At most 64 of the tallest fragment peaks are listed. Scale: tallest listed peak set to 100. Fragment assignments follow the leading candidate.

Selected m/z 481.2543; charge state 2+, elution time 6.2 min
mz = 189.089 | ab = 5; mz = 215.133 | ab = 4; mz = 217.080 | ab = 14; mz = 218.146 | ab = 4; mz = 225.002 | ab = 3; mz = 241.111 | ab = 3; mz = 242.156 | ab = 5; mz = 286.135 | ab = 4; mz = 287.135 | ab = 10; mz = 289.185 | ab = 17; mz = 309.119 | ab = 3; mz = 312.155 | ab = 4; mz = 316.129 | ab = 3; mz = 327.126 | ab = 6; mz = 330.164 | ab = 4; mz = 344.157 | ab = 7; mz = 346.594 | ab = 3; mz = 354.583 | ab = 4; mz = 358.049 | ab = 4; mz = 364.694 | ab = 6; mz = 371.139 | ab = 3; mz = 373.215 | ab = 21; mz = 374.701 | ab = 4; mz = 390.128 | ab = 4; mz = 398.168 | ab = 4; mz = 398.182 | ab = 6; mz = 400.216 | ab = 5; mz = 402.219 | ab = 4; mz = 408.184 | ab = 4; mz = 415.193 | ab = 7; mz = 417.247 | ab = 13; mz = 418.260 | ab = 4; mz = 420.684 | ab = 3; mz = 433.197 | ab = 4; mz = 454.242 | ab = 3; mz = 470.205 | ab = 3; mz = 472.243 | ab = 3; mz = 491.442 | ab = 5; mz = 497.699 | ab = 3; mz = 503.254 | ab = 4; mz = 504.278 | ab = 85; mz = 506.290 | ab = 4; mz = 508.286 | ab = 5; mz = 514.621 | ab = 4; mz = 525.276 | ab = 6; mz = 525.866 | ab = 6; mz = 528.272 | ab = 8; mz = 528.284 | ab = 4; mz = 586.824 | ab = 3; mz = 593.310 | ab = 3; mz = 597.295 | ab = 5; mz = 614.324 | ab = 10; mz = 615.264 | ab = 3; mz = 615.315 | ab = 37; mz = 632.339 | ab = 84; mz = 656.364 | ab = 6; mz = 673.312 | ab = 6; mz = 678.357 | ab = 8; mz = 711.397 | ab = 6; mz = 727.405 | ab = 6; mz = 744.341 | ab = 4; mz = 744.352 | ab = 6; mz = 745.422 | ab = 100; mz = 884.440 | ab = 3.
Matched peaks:
| m/z | ion |
|---|---|
| 218.146 | y2+ +KA |
| 289.185 | y3+ +A |
| 417.247 | y4+ +Q |
| 504.278 | y5+ +S |
| 632.339 | y6+ +Q |
| 745.422 | y7+ +I |
| 373.215 | y7++ |
| 217.080 | b2+ +SE |
| 330.164 | b3+ +I |
| 673.312 | b6+ +QSQ |
| 744.352 | b7+ +A |
| 400.216 | y4-NH3+ |
| 614.324 | y6-H2O+ |
| 615.315 | y6-NH3+ |
| 727.405 | y7-H2O+ |
| 364.694 | y7-NH3++ |
| 312.155 | b3-H2O+ |
| 189.089 | a2+ |
| 472.243 | precursor-H2O++ |
| 287.135 | int SQA |
| 344.157 | int QSQ |
| 415.193 | int QSQA |
Interpretation: SEIQSQAKA, firm, 99%
PTMs: none | Calculated mass: 960.4876 Da | Precursor error: +6.7 ppm | Share of listed intensity explained: 72% | Bonds covered: 6 of 8 | Species: Mus musculus | Observed mass: 960.494 Da | Order not shown by the fragments: S1-E2, K8-A9

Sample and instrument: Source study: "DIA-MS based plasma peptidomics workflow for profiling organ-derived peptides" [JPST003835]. Taxonomy: Mus musculus. Experimental condition: material: plasma; extract: endogenous peptide extract. The spectra come from peptides that were not subjected to protease digestion. The spectra were recorded on timsTOF HT.